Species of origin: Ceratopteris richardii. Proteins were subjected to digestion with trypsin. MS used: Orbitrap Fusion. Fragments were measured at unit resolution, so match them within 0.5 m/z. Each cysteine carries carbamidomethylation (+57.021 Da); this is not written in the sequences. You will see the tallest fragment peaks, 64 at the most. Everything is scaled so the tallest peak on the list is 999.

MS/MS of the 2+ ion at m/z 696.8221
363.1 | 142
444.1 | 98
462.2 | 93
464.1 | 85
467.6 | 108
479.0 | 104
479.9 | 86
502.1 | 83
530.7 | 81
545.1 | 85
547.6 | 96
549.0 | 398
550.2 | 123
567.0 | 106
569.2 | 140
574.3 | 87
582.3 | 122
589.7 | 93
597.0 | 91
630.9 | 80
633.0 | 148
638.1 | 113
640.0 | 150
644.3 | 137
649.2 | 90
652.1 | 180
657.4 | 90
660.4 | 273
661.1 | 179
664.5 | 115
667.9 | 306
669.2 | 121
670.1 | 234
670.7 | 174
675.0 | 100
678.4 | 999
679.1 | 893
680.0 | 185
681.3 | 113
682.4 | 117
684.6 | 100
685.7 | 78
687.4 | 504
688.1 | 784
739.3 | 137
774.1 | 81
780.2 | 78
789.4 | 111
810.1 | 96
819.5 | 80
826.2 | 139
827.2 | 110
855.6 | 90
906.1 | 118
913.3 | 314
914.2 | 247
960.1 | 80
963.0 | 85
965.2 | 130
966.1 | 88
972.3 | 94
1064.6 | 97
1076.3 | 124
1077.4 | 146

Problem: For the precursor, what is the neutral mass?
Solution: Neutral mass = 2 × (m/z − 1.00728) = 1391.630 Da.

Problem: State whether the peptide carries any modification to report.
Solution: No.

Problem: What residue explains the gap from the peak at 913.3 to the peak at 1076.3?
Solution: The gap is 163.0, which matches tyrosine (Y), residue mass 163.1.

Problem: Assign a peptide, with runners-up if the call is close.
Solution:
#1 GGTTYSSTFQSTR, 0.99

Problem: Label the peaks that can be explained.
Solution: 688.1 -> precursor-H2O++ | 913.3 -> y8 | 363.1 -> y3 | 826.2 -> y7 | 739.3 -> y6 | 1076.3 -> y9 | 638.1 -> y5 | 567.0 -> b6

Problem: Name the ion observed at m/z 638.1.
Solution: The peak at m/z 638.1 is assigned to y5, which represents the last 5 residues (FQSTR), charge 1+.

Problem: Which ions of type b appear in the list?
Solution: b6.

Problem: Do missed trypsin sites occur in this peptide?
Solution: Missed sites: 0.

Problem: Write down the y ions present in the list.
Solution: y3, y5, y6, y7, y8 and y9.